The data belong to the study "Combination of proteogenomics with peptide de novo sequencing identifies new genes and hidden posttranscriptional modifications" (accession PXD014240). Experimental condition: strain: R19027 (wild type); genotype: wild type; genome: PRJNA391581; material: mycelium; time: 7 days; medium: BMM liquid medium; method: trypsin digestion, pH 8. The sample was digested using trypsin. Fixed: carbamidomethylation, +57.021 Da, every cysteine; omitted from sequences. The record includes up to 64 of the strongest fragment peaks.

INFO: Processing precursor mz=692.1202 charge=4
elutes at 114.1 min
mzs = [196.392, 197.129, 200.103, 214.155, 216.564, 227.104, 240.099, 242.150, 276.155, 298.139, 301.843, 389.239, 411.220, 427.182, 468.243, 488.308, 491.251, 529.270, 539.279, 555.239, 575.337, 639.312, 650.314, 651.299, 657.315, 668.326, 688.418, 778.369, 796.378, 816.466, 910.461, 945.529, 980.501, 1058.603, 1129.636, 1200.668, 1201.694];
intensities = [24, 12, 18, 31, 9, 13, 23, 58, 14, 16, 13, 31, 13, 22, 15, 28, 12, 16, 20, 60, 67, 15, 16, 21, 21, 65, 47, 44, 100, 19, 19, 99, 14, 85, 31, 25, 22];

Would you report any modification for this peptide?
None.

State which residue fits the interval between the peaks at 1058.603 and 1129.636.
Spacing 71.033 -> alanine (A), residue mass 71.037.

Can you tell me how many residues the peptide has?
Residues: 25.

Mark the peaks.
276.16 = y2 +EK, 389.24 = y3 +L, 488.31 = y4 +V, 575.34 = y5 +S, 688.42 = y6 +L, 945.53 = y8 +EQ, 1058.60 = y9 +I, 1129.64 = y10 +A, 1200.67 = y11 +A, 242.15 = b2 +QL, 468.24 = b4 +PE, 539.28 = b5 +A, 668.33 = b6 +E, 796.38 = b7 +Q, 980.50 = b9 +LA, 650.31 = b6-H2O, 651.30 = b6-NH3, 778.37 = b7-H2O, 214.16 = a2, 200.10 = int(AQ), 227.10 = int(PE), 298.14 = int(PEA), 411.22 = int(LPEA), 427.18 = int(PEAE), 555.24 = int(PEAEQ)

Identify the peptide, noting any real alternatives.
QLPEAEQLAQTDIQAAIEQLSVLEK
Estimated probability: 99%
Next best: none close